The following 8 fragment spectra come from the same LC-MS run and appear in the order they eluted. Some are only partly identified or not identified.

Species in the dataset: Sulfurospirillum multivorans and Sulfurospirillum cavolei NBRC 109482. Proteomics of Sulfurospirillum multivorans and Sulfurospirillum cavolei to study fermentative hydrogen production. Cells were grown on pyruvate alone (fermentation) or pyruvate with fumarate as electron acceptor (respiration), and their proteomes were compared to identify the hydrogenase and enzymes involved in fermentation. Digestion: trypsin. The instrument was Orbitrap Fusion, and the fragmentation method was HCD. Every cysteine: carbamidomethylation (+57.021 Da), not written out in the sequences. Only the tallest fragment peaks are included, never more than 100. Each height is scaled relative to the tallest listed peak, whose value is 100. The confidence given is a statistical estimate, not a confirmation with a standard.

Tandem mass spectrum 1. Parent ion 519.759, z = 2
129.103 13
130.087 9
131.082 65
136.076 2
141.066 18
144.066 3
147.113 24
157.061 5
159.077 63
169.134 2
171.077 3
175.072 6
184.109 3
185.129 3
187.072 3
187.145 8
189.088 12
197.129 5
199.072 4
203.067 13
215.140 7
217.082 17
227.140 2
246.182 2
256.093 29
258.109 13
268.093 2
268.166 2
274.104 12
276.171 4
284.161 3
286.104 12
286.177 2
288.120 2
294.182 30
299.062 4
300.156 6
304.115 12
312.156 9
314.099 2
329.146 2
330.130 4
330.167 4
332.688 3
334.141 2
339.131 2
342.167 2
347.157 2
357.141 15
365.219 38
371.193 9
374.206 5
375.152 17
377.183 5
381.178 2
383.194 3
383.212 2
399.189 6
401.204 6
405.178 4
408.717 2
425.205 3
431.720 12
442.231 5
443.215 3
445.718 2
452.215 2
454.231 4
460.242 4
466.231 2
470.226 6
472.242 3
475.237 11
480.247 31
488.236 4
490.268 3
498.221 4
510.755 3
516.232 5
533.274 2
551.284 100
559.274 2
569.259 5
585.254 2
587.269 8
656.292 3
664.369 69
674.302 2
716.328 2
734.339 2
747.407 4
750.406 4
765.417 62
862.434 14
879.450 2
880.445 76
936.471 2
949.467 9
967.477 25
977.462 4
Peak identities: 147.113 = y1; 294.182 = y2; 365.219 = y3; 480.247 = y4; 551.284 = y5; 664.369 = y6; 332.688 = y6(2+); 765.417 = y7; 383.212 = y7(2+); 880.445 = y8; 967.477 = y9; 159.077 = b2; 274.104 = b3; 375.152 = b4; 488.236 = b5; 559.274 = b6; 674.302 = b7; 129.103 = y1-H2O; 130.087 = y1-NH3; 276.171 = y2-H2O; 533.274 = y5-H2O; 747.407 = y7-H2O; 374.206 = y7-H2O(2+); 862.434 = y8-H2O; 431.720 = y8-H2O(2+); 949.467 = y9-H2O; 475.237 = y9-H2O(2+); 141.066 = b2-H2O; 256.093 = b3-H2O; 357.141 = b4-H2O; 470.226 = b5-H2O; 656.292 = b7-H2O; 131.082 = a2; 347.157 = a4; 460.242 = a5; 510.755 = parent-H2O(2+); 175.072 = int SD-CO; 185.129 = int LA; 187.072 = int AD; 187.145 = int TL-CO; 189.088 = int DT-CO; 197.129 = int TL-H2O; 199.072 = int DT-H2O; 203.067 = int SD; 215.140 = int TL; 217.082 = int DT; 258.109 = int ADA; 268.166 = int TLA-H2O; 286.104 = int SDT-H2O; 286.177 = int TLA; 300.156 = int LAD; 304.115 = int SDT; 312.156 = int DTL-H2O; 330.167 = int DTL; 334.141 = int DAF; 371.193 = int LADA; 401.204 = int DTLA; 405.178 = int ADAF
Plausible peptides:
1) ASDTLADAFK (0.99)
Modifications: none

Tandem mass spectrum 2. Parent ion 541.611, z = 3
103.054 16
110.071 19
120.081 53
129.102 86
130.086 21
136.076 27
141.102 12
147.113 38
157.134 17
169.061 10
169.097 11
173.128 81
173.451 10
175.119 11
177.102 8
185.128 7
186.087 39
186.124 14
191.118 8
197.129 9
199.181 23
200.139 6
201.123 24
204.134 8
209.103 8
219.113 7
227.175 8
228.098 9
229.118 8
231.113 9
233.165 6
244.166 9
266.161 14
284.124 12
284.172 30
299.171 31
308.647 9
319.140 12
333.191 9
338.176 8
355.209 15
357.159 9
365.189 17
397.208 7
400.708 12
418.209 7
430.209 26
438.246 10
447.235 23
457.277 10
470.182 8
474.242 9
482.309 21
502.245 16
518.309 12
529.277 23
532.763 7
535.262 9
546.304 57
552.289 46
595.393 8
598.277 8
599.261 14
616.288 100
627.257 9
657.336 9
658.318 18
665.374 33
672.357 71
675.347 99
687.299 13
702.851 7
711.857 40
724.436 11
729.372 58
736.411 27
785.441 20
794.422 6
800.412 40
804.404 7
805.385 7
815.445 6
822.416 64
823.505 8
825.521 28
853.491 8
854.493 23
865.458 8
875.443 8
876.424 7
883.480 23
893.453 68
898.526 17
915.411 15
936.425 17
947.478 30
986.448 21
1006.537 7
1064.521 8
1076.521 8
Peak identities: 147.113 = y1; 284.172 = y2; 355.209 = y3; 502.245 = y4; 616.288 = y5; 308.647 = y5(2+); 729.372 = y6; 365.189 = y6(2+); 800.412 = y7; 400.708 = y7(2+); 947.478 = y8; 474.242 = y8(2+); 1076.521 = y9; 186.124 = b2; 333.191 = b3; 447.235 = b4; 546.304 = b5; 675.347 = b6; 338.176 = b6(2+); 822.416 = b7; 893.453 = b8; 1006.537 = b9; 129.102 = y1-H2O; 130.086 = y1-NH3; 266.161 = y2-H2O; 438.246 = y4-CH4SO; 552.289 = y5-CH4SO; 599.261 = y5-NH3; 665.374 = y6-CH4SO; 736.411 = y7-CH4SO; 883.480 = y8-CH4SO; 169.097 = b2-NH3; 430.209 = b4-NH3; 529.277 = b5-NH3; 657.336 = b6-H2O; 658.318 = b6-NH3; 804.404 = b7-H2O; 805.385 = b7-NH3; 875.443 = b8-H2O; 876.424 = b8-NH3; 518.309 = a5; 794.422 = a7; 865.458 = a8; 157.134 = int AI-CO; 185.128 = int AI; 191.118 = int FA-CO; 201.123 = int VE-CO; 209.103 = int AH; 219.113 = int FA; 229.118 = int VE; 299.171 = int AIN; 319.140 = int GFN; 418.209 = int GFNV; 470.182 = int NM[+15.9949]AH; 110.071 = immonium H; 120.081 = immonium F
Plausible peptides:
1) KGFNVEFAINM[+15.9949]AHK isolated at M+1 (0.99)
Modifications: oxidation on M11

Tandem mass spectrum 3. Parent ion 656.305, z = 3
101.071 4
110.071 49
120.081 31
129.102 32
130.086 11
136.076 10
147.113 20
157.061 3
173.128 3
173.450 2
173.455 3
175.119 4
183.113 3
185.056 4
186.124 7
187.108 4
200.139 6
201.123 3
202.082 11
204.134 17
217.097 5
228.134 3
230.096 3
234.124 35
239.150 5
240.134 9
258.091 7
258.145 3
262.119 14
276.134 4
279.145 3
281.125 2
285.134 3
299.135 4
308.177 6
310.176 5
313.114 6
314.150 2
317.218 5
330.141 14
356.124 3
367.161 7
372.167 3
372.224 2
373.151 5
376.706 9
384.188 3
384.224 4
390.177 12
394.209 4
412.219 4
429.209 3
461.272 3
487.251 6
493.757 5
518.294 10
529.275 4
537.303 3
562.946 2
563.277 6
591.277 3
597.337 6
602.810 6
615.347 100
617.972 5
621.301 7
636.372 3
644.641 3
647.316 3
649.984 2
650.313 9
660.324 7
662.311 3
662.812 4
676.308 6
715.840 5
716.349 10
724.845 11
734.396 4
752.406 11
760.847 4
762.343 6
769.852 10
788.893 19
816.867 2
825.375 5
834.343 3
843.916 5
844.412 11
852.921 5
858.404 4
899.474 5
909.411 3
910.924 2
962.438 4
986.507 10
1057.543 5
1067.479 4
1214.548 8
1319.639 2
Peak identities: 147.113 = y1; 310.176 = y2; 537.303 = y4; 636.372 = y5; 769.852 = y12(2+); 202.082 = b2; 330.141 = b3; 429.209 = b4; 129.102 = y1-H2O; 130.086 = y1-NH3; 760.847 = y12-H2O(2+); 185.056 = b2-NH3; 313.114 = b3-NH3; 101.071 = immonium Q; 110.071 = immonium H; 120.081 = immonium F; 136.076 = immonium Y
Plausible peptides:
1) SNQVPCFTEDH[+15.9949]VNLYK (0.35)

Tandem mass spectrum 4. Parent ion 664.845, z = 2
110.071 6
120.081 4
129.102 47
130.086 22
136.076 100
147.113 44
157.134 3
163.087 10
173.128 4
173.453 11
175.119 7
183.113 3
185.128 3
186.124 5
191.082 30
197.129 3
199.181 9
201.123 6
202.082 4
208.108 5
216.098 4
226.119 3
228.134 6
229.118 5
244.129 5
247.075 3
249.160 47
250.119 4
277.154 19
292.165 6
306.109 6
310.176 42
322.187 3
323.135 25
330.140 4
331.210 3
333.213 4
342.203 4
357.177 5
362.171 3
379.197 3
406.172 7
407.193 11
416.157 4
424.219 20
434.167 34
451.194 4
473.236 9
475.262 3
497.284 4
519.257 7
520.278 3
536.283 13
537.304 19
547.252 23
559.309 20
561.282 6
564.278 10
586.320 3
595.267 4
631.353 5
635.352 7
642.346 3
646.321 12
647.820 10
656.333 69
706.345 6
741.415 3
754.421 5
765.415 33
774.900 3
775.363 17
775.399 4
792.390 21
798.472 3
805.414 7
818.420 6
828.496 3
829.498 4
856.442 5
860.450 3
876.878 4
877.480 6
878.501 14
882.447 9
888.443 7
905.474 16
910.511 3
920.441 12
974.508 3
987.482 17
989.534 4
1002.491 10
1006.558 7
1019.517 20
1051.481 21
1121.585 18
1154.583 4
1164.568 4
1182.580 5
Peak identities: 147.113 = y1; 310.176 = y2; 424.219 = y3; 537.304 = y4; 765.415 = y6; 878.501 = y7; 1006.558 = y8; 186.124 = b2; 323.135 = b3; 451.194 = b4; 564.278 = b5; 792.390 = b7; 905.474 = b8; 1019.517 = b9; 1182.580 = b10; 129.102 = y1-H2O; 130.086 = y1-NH3; 292.165 = y2-H2O; 407.193 = y3-NH3; 520.278 = y4-NH3; 989.534 = y8-NH3; 306.109 = b3-NH3; 434.167 = b4-NH3; 547.252 = b5-NH3; 646.321 = b6-NH3; 775.363 = b7-NH3; 888.443 = b8-NH3; 1002.491 = b9-NH3; 1164.568 = b10-H2O; 536.283 = a5; 877.480 = a8; 1154.583 = a10; 656.333 = parent-NH3(2+); 201.123 = int VE-CO; 228.134 = int LN; 229.118 = int VE; 342.203 = int IVE; 357.177 = int ELN; 136.076 = immonium Y
Plausible peptides:
1) KGDQIVELNYK plus a sodium ion in place of a proton (+21.982 Da), site not determined (0.90)

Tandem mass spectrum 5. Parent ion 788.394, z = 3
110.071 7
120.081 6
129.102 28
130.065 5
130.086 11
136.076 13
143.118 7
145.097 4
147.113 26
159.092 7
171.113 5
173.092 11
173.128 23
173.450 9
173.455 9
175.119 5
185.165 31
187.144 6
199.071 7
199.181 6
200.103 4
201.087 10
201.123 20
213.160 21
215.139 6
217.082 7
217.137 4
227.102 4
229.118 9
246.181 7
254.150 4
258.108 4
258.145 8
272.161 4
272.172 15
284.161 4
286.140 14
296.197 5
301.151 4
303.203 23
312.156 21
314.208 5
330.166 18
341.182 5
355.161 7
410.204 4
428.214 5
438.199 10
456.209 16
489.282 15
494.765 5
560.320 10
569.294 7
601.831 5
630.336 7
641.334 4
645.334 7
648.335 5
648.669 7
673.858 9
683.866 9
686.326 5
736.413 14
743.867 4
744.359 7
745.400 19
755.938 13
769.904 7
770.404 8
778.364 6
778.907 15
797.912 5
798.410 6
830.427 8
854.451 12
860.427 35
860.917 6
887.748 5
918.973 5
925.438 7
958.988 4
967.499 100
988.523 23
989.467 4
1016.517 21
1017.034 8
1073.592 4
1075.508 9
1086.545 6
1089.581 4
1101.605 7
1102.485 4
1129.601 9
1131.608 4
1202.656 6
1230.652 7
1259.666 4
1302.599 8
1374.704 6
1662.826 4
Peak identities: 147.113 = y1; 1102.485 = y9; 1302.599 = y11; 743.867 = y13(2+); 860.917 = y15(2+); 925.438 = y16(2+); 989.467 = y17(2+); 1075.508 = y19(2+); 213.160 = b2; 314.208 = b3; 129.102 = y1-H2O; 130.086 = y1-NH3; 258.145 = y2-H2O; 296.197 = b3-H2O; 185.165 = a2; 110.071 = immonium H; 136.076 = immonium Y
Plausible peptides:
1) LVTAQEYAAISLAEHDQM[+15.9949]VEK isolated at M+1 (0.70)
2) LVTAQEYAAISLAEH[+15.9949]DQMVEK isolated at M+1 (0.20)

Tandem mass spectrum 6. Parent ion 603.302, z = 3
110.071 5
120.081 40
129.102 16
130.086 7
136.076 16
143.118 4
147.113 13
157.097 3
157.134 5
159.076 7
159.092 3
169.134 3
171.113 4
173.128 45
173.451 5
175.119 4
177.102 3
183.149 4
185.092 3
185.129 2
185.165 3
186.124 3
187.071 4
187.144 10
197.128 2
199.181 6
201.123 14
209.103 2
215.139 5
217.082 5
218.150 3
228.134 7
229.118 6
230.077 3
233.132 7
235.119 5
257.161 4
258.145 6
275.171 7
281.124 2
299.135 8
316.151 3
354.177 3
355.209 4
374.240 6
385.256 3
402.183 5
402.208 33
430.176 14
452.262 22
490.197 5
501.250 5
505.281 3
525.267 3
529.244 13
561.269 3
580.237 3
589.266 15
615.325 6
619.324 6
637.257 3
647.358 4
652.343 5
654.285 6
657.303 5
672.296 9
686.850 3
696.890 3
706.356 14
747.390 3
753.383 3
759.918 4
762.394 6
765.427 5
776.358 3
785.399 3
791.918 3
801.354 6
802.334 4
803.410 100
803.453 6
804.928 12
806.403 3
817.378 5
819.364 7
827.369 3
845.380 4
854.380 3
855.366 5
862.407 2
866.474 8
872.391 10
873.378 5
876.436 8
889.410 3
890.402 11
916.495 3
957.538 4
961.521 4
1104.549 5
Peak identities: 147.113 = y1; 218.150 = y2; 355.209 = y3; 452.262 = y4; 615.325 = y5; 762.394 = y6; 876.436 = y7; 1104.549 = y9; 490.197 = b4; 589.266 = b5; 817.378 = b7; 129.102 = y1-H2O; 130.086 = y1-NH3; 201.123 = y2-NH3; 197.128 = b2-CH4SO; 525.267 = b5-CH4SO; 753.383 = b7-CH4SO; 233.132 = a2; 561.269 = a5; 110.071 = immonium H; 120.081 = immonium F; 136.076 = immonium Y
Plausible peptides:
1) M[+15.9949]LDNVIDLNFYPHAK isolated at M+2 (0.99)
Modifications: oxidation on M1

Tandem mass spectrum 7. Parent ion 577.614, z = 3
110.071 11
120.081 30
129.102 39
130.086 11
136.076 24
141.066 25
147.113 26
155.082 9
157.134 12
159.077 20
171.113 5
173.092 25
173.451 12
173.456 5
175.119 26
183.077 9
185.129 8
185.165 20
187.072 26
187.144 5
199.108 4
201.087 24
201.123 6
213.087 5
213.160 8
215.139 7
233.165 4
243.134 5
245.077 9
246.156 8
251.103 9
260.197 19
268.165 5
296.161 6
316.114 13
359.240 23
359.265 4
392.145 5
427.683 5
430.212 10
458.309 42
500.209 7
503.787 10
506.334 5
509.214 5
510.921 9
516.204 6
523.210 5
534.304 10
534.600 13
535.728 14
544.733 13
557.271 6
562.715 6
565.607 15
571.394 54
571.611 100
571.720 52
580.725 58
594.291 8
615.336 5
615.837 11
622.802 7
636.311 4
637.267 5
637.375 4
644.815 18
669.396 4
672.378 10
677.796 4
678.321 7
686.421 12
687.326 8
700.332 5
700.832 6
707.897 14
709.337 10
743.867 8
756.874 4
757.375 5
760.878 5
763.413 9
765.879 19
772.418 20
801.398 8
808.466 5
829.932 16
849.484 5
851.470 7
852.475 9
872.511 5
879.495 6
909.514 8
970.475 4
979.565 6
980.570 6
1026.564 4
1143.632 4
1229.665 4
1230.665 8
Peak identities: no assignments
Plausible peptides: no confident match

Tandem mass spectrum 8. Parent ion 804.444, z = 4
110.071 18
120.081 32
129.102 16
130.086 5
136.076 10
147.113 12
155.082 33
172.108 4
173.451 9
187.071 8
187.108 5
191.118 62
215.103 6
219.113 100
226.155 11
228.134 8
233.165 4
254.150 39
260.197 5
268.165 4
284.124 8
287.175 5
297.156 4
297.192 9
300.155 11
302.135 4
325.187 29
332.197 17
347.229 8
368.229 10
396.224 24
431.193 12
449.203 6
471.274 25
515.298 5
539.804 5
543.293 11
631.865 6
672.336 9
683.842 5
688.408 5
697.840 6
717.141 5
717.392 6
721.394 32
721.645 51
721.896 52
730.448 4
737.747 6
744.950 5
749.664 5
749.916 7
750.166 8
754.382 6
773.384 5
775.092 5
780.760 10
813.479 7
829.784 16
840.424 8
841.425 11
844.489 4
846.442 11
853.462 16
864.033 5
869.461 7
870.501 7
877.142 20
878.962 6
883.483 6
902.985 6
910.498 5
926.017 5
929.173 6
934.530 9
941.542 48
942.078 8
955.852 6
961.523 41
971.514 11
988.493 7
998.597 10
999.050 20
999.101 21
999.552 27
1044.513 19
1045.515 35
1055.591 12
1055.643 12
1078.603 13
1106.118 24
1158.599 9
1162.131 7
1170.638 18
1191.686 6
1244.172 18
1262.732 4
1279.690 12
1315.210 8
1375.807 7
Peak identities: 147.113 = y1; 260.197 = y2; 347.229 = y3; 730.448 = y7; 844.489 = y8; 941.542 = y9; 471.274 = y9(2+); 1078.603 = y10; 539.804 = y10(2+); 1191.686 = y11; 1262.732 = y12; 631.865 = y12(2+); 1375.807 = y13; 688.408 = y13(2+); 744.950 = y14(2+); 813.479 = y15(2+); 870.501 = y16(2+); 934.530 = y17(2+); 999.050 = y18(2+); 1055.591 = y19(2+); 1106.118 = y20(2+); 737.747 = y20(3+); 1170.638 = y21(2+); 780.760 = y21(3+); 1244.172 = y22(2+); 829.784 = y22(3+); 1279.690 = y23(2+); 853.462 = y23(3+); 1315.210 = y24(2+); 877.142 = y24(3+); 929.173 = y26(3+); 961.523 = y27(3+); 721.394 = y27(4+); 749.664 = y28(4+); 219.113 = b2; 332.197 = b3; 129.102 = y1-H2O; 130.086 = y1-NH3; 926.017 = y17-NH3(2+); 1162.131 = y21-NH3(2+); 191.118 = a2; 155.082 = int PG; 228.134 = int GVA; 254.150 = int PGV; 268.165 = int LPG; 325.187 = int PGVA; 396.224 = int PGVAA; 449.203 = int AFET; 543.293 = int PGVAAF; 110.071 = immonium H; 120.081 = immonium F; 721.645 = y27(4+)+i; 721.896 = y27(4+)+2i; 749.916 = y28(4+)+i; 750.166 = y28(4+)+2i; 999.552 = y18(2+)+i
Plausible peptides:
1) AFLPGVAAFETIEQNHLLALHPNAQALSLK isolated at M+1 (0.99)
Modifications: none